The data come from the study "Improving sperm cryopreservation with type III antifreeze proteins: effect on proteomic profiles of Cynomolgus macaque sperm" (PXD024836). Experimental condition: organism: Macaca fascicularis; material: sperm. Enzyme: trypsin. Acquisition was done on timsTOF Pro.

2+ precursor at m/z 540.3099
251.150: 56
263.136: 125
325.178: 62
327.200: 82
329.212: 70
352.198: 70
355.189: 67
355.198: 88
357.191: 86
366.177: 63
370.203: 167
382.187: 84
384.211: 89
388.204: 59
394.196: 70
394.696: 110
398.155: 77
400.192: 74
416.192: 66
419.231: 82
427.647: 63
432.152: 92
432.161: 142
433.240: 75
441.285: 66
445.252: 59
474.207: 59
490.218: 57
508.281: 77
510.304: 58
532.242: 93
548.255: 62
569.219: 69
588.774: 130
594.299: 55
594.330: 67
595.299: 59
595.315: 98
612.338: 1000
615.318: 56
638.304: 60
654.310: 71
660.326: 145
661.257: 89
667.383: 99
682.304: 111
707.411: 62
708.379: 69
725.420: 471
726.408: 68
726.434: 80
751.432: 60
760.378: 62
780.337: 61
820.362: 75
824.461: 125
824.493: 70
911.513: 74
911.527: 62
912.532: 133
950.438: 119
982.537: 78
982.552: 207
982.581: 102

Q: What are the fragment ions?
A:
| m/z | ion |
|---|---|
| 327.20 | a4 |
| 355.20 | b4 |
| 594.33 | y6-H2O |
| 595.32 | y6-NH3 |
| 612.34 | y6 |
| 707.41 | b8 |
| 725.42 | y7 |
| 824.49 | y8 |
| 911.53 | y9 |
| 982.58 | y10 |

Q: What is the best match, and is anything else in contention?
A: PASVLPAATPR - 0.99

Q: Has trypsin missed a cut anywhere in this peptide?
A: No missed cleavages.

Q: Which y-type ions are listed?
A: y6, y7, y8, y9 and y10.